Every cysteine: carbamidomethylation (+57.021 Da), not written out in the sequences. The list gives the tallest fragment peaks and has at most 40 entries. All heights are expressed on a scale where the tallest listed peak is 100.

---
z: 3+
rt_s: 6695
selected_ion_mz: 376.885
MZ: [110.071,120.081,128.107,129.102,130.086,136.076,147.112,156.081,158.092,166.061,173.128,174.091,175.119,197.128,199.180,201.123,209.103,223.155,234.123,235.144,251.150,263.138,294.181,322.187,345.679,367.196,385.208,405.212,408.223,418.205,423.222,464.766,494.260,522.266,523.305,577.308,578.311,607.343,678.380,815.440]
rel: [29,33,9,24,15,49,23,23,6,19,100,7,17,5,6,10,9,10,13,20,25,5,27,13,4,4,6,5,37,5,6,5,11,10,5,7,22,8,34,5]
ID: SIIHALAEFK
Reliability: confident, 99%
Molecular formula: C53H85N13O14 | Calculated monoisotopic mass: 1127.6339 Da | Bonds covered: 8 of 9 | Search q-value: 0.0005 | Measured neutral mass: 1127.633 Da | Residues whose order the peaks leave open: S1-I2
Peaks accounted for: 147.112 y_1; 294.181 y_2; 423.222 y_3; 494.260 y_4; 607.343 y_5; 678.380 y_6; 815.440 y_7; 408.223 y_7++; 464.766 y_8++; 201.123 b_2; 129.102 y_1-H2O; 130.086 y_1-NH3; 405.212 y_3-H2O; 173.128 a_2; 209.103 internal HA; 223.155 internal IH-CO; 251.150 internal IH; 322.187 internal IHA; 385.208 internal ALAE; 110.071 imm H; 120.081 imm F

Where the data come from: Proteins were digested with trypsin.